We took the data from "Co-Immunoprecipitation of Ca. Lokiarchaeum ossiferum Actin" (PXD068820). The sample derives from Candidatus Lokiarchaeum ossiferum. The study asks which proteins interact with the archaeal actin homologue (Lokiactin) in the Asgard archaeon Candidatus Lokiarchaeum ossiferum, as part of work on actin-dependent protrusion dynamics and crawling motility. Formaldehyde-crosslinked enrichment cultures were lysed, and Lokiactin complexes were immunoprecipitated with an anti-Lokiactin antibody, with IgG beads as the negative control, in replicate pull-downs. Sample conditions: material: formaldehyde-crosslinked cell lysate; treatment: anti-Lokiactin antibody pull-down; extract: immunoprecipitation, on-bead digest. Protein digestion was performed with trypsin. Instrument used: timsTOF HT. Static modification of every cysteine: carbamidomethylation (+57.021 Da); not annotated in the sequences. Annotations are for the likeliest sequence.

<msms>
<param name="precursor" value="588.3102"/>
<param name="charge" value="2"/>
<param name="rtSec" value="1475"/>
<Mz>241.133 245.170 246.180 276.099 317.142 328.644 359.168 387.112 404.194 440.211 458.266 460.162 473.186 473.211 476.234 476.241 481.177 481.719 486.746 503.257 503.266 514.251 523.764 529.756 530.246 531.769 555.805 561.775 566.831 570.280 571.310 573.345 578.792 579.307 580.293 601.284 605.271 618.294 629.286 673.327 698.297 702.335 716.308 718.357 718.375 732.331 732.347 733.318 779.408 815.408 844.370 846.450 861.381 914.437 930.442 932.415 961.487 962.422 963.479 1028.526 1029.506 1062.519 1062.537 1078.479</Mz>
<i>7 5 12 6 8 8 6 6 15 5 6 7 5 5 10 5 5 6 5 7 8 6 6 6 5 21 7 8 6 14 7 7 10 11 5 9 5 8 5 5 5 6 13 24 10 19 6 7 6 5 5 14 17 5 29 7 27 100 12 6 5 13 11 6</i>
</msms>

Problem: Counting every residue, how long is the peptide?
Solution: It has 10 residues.

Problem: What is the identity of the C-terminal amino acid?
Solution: Lysine [K].

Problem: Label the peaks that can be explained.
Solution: y2 246.180; b4 458.266; internal LEDD 473.186; y4 476.234; y9++ 531.769; parent-H2O++ 579.307; y5 605.271; y6 718.357; b7 815.408; y7 846.450; b8 930.442; y8 961.487; b9 1029.506; y9 1062.537

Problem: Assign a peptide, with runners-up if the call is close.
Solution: ITDKLEDDVK
Reliability: 0.99
Runners-up: none found